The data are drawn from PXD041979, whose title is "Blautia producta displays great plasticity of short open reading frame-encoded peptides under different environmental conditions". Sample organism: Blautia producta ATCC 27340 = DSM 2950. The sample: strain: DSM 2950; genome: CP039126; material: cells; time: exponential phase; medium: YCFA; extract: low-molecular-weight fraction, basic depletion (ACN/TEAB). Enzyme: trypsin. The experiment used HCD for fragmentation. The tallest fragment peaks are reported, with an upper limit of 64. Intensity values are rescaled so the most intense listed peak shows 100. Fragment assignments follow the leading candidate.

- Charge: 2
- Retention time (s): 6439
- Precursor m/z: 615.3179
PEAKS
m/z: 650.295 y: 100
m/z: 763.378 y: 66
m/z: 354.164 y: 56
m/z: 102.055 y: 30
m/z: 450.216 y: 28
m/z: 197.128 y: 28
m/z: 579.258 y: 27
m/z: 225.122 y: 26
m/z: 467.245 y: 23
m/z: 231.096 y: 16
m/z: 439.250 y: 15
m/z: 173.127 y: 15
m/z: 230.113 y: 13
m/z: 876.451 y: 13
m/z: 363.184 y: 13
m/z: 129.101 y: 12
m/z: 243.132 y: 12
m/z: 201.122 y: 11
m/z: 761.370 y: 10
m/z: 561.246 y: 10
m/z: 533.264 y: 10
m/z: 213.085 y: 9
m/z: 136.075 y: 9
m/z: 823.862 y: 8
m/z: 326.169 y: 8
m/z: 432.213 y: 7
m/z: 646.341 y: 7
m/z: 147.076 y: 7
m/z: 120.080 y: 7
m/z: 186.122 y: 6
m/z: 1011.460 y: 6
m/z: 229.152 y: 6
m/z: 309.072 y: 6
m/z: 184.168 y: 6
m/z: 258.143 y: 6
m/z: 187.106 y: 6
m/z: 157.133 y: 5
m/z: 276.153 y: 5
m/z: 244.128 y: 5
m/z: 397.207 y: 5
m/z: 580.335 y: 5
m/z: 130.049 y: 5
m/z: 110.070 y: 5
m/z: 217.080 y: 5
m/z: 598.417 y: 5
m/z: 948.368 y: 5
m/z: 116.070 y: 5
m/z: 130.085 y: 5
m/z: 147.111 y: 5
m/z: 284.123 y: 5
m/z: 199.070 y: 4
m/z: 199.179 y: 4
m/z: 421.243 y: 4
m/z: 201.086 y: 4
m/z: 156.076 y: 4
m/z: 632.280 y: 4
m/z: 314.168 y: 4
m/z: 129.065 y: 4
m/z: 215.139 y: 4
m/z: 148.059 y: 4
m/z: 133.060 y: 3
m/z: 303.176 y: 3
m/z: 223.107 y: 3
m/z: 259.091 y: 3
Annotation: 650.295 y6; 763.378 y7; 354.164 b3; 102.055 Imm-E; 450.216 y4; 197.128 a2; 579.258 y5; 225.122 b2; 467.245 b4; 439.250 a4; 363.184 y3; 129.101 y1-H2O; 243.132 LE internal; 561.246 y5-H2O; 326.169 a3; 258.143 y2-H2O; 276.153 y2; 580.335 b5; 217.080 ES internal; 130.085 y1-NH3; 147.111 y1; 199.070 ES-H2O internal; 201.086 AE internal; 632.280 y6-H2O; 314.168 LAE internal; 215.139 LE-CO internal
Likeliest peptide: [Gln->pyro-Glu]-QLELLAESSEK
Assignment confidence: 99%
Could also be: none close
Modified residues: cyclisation to pyroglutamate on the N-terminus
Theoretical neutral mass: 1228.6187 Da
Measured neutral mass: 1228.621 Da
Stretches of unproven order: Q1-L2